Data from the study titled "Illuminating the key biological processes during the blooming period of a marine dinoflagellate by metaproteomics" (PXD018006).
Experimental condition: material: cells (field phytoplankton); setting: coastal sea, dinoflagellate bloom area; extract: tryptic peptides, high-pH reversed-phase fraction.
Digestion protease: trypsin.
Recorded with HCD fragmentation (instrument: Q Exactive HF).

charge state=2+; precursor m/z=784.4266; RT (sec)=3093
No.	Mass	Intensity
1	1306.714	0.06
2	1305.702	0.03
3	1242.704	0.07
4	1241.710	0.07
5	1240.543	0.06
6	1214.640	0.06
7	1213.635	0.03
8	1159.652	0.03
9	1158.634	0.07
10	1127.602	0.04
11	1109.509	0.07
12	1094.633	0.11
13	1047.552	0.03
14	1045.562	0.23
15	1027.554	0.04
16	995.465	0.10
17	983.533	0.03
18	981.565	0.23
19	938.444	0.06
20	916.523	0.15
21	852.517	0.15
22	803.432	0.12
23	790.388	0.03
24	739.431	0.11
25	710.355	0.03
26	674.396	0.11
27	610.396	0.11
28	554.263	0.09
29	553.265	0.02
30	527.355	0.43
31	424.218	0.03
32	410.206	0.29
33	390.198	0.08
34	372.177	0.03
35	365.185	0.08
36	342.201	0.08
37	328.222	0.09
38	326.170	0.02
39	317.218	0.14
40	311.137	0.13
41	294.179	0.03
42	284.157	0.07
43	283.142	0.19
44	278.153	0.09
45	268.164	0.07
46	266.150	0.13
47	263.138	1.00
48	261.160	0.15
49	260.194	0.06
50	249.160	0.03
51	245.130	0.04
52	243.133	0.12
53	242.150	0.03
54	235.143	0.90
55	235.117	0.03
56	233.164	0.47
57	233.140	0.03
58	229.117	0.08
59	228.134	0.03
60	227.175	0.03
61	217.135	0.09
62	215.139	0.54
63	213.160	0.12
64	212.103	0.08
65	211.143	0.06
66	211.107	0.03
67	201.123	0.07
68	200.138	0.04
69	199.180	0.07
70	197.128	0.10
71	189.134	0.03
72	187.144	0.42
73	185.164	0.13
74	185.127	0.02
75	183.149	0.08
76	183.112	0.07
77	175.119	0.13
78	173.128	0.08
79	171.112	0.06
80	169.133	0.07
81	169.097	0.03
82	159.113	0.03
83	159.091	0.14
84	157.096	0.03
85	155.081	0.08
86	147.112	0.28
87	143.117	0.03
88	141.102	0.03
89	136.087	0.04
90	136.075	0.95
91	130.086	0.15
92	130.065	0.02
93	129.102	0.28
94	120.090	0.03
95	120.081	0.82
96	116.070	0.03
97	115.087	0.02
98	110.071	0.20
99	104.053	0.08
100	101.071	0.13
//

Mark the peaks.
mz,ion
147.112,y1
260.194,y2
317.218,y3
527.355,y5
674.396,y6
803.432,y7
916.523,y8
1045.562,y9
1158.634,y10
1305.702,y11
263.138,b2
410.206,b3
129.102,y1-H2O
130.086,y1-NH3
739.431,y7-CH4SO
852.517,y8-CH4SO
981.565,y9-CH4SO
1027.554,y9-H2O
1241.710,y11-CH4SO
245.130,b2-H2O
235.143,a2
143.117,internal LG-CO
171.112,internal LG
183.149,internal PL-CO
211.143,internal PL
215.139,internal IE-CO
233.164,internal FI-CO
243.133,internal IE
261.160,internal FI
268.164,internal PLG
283.142,internal YF-CO
311.137,internal YF
372.177,internal ELE
553.265,internal YFIE
104.053,imm. M
120.081,imm. F
136.075,imm. Y
1242.704,y11-CH4SO isotope

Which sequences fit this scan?
VYFIELEM[+15.9949]PLGLK
P(correct): 99%
Other possibilities: nothing close

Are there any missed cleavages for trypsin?
Zero.

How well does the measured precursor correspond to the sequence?
The calculated m/z is 784.4257, so the error is +1.2 ppm.

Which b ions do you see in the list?
b2 and b3.

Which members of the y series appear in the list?
y1, y2, y3, y5, y6, y7, y8, y9, y10 and y11.